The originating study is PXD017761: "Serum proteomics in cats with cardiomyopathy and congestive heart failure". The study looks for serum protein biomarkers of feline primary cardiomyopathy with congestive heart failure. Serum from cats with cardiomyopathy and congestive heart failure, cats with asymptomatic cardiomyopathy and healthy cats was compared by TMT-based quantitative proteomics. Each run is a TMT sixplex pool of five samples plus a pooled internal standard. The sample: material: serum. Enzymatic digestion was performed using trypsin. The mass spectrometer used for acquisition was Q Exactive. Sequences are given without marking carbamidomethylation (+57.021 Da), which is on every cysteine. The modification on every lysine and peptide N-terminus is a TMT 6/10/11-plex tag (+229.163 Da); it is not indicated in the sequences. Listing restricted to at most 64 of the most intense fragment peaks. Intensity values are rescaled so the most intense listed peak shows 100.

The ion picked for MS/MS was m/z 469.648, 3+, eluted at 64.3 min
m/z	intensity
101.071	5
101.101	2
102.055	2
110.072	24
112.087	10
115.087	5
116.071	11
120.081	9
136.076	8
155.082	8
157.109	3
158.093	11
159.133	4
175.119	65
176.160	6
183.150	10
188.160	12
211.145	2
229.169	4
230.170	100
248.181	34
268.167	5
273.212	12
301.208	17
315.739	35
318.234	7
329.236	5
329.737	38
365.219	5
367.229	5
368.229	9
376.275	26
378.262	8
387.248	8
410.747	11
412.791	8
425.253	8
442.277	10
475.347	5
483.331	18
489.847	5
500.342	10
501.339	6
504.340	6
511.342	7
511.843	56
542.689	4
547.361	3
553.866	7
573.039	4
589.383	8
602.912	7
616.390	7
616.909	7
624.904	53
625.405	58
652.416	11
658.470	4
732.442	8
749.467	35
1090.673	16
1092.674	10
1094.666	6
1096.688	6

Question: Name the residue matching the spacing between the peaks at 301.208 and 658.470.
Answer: Peak-to-peak difference 357.262; matches lysine (K) with a TMT 6/10/11-plex tag, residue mass 357.258.

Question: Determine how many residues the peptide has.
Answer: 9 residues in total.

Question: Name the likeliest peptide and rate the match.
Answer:
* AKPPLGPLR (99%)

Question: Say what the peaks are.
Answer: Imm-R-NH3 112.09 | y1-H2O 157.11 | y1-NH3 158.09 | y1 175.12 | intact tag 230.17 | int(PLG) 268.17 | a1 273.21 | b1 301.21 | b2^2+ 329.74 | int(PPLG) 365.22 | y3-NH3 368.23 | b3^2+ 378.26 | y4-NH3 425.25 | y4 442.28 | b5^2+ 483.33 | b6^2+ 511.84 | y8^2+ 553.87 | b8^2+ 616.91 | y6 652.42 | b2 658.47 | y7-NH3 732.44 | y7 749.47

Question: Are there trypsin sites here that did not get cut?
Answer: The peptide contains none.

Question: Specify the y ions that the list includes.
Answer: y1, y4, y6, y7 and y8.